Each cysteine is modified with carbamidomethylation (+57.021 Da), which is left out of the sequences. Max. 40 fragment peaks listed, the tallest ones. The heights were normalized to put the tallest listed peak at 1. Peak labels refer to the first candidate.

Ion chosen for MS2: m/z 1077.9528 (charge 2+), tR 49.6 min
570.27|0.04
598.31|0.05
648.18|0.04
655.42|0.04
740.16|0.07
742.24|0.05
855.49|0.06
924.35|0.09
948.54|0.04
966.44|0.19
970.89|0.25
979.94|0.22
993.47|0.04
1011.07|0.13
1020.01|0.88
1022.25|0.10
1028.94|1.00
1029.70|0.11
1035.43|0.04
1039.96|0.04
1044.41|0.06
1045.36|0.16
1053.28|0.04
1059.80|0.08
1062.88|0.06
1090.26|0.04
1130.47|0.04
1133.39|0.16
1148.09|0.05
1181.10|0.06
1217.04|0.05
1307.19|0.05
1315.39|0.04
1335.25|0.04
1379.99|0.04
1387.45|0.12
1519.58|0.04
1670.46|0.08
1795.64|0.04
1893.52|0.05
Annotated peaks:
ion	m/z
y6	740.16
y8 +PE	966.44
y9 +S[+79.9663]	1133.39
y14	1670.46
b5	598.31
b6 +G	655.42
b7 +S	742.24
b9 +S[+79.9663]I	1022.25
b16	1893.52
y9-H3PO4	1035.43
y11-H3PO4	1315.39
y15-H3PO4²⁺	855.49
b9-H3PO4	924.35
b14-H3PO4	1519.58
b16-H3PO4	1795.64
a5	570.27
a12	1387.45
p-H3PO4²⁺	1028.94
Possible sequences: {"VTFHIGSS[+79.9663]IS[+79.9663]PESDFESR": "45%", "VTFHIGS[+79.9663]SIS[+79.9663]PESDFESR": "35%"}
The peaks do not settle the modification site.

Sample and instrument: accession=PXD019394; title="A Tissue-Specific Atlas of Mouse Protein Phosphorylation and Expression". The material is from Mus musculus. Tissue protein extracts separated by SDS-PAGE (65 µg), gel slices digested in-gel with trypsin; phosphopeptides enriched by SCX fractionation and IMAC; LC-MS/MS on LTQ-Velos-Orbitrap. Conditions of this sample: run type: fraction series; material: testis; extract: phosphopeptides, SCX-IMAC enrichment; fraction: 5. Proteins were cut into peptides with trypsin. Fragmentation | CID. Fragment m/z values are accurate only to about 0.5.